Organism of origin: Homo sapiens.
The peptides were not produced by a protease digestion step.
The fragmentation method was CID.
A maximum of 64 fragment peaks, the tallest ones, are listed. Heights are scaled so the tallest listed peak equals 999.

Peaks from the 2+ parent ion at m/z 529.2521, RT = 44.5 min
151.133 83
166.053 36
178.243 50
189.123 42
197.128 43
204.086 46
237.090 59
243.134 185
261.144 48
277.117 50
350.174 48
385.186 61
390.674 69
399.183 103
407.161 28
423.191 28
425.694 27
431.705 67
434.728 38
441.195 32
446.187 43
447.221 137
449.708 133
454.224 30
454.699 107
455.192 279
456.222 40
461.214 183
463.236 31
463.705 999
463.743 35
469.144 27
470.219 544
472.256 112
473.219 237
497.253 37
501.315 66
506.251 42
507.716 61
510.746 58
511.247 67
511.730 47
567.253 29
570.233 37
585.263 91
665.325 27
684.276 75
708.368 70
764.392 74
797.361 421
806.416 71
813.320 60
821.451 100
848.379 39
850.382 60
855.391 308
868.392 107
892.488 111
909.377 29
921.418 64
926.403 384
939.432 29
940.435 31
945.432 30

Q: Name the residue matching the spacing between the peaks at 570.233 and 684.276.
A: Taking the difference yields 114.043, in agreement with asparagine (N), residue mass 114.043.

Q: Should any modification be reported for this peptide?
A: Yes; oxidation on M5.

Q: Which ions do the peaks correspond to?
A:
- y2 +EL, 261.14
- b5, 570.23
- b6 +N, 684.28
- b7 +L, 797.36
- b7++, 399.18
- b8 +E, 926.40
- b8++, 463.71
- y2-H2O, 243.13
- b7-NH3++, 390.67
- b8-NH3, 909.38
- b8-H2O++, 454.70
- b8-NH3++, 455.19
- parent-CH4SO++, 497.25

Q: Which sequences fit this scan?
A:
#1 IHDGM[+15.9949]NLEL, probability 0.99

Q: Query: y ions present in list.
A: y2.

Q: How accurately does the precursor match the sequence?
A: theoretical_mz=529.2528; error=-1.3 ppm.